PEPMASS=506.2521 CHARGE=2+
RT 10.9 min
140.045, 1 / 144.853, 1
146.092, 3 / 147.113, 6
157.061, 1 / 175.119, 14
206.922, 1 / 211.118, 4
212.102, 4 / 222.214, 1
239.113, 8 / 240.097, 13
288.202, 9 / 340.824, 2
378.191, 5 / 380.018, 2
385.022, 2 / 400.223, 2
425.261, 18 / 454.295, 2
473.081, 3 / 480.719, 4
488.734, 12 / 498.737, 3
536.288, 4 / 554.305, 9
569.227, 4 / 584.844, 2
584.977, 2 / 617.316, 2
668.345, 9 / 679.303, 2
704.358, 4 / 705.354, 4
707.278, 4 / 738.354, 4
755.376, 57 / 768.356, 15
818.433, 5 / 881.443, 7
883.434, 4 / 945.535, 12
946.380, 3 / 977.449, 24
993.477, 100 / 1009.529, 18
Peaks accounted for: y1 +R 175.119, y2 +L 288.202, y3 +H 425.261, y4 +E 554.305, y5 +N 668.345, y6 +S 755.376, y6^2 378.191, y7 +Q 883.434, y4-H2O 536.288, y6-NH3 738.354, b2-H2O 239.113, b2-NH3 240.097, b5-H2O 569.227, b6-NH3 707.278
Interpretation: QQSNEHLR
Conf.: 99%
Formula: C40H66N16O15; Theoretical neutral mass: 1010.4894 Da; Matched intensity: 38%; Cleavages seen: 7 of 7; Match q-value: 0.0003; Protein match: Alpha-actinin-4 (ACTN4, O43707); Order not fixed by the main ion series: none

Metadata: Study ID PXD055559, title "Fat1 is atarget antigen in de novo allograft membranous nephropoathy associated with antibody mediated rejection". Sample from Homo sapiens. Recorded for this sample: material: kidney allograft glomeruli (laser-microdissected, FFPE). The enzyme used for digestion was trypsin. The spectra were recorded on Q Exactive.